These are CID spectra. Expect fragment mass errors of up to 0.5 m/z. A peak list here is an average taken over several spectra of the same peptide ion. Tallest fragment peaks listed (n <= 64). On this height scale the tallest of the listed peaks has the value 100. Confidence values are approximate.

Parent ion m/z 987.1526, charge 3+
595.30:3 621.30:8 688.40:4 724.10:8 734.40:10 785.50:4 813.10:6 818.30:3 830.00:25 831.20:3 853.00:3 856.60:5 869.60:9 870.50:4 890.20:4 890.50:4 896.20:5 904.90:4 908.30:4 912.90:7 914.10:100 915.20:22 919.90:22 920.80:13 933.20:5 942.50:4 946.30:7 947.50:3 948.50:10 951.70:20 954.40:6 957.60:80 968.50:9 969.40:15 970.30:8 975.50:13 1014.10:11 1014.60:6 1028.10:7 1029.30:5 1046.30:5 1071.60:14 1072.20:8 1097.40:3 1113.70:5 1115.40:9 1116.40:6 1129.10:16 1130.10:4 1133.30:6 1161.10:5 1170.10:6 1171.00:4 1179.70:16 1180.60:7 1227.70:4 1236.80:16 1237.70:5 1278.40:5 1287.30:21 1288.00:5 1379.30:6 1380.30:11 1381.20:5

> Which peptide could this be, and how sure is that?
VTGETNTDDLSPAPDAWSRPDIPLHALA
Certainty: 0.99

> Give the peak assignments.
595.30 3 ?
621.30 8 y6+
688.40 4 ?
724.10 8 ?
734.40 10 y7+
785.50 4 ?
813.10 6 ?
818.30 3 b8+
830.00 25 y15++
831.20 3 ?
853.00 3 ?
856.60 5 ?
869.60 9 ?
870.50 4 ?
890.20 4 ?
890.50 4 ?
896.20 5 ?
904.90 4 ?
908.30 4 ?
912.90 7 ?
914.10 100 y17++
915.20 22 ?
919.90 22 b26+++
920.80 13 ?
933.20 5 ?
942.50 4 ?
946.30 7 ?
947.50 3 ?
948.50 10 ?
951.70 20 ?
954.40 6 ?
957.60 80 y18++
968.50 9 ?
969.40 15 ?
970.30 8 ?
975.50 13 ?
1014.10 11 y19++
1014.60 6 ?
1028.10 7 ?
1029.30 5 ?
1046.30 5 ?
1071.60 14 y20++
1072.20 8 ?
1097.40 3 ?
1113.70 5 b21++
1115.40 9 b11-H2O+
1116.40 6 ?
1129.10 16 y21++
1130.10 4 ?
1133.30 6 ?
1161.10 5 ?
1170.10 6 b22++
1171.00 4 ?
1179.70 16 y22++
1180.60 7 ?
1227.70 4 ?
1236.80 16 y23++
1237.70 5 ?
1278.40 5 ?
1287.30 21 y24++
1288.00 5 ?
1379.30 6 b26++
1380.30 11 y26++
1381.20 5 ?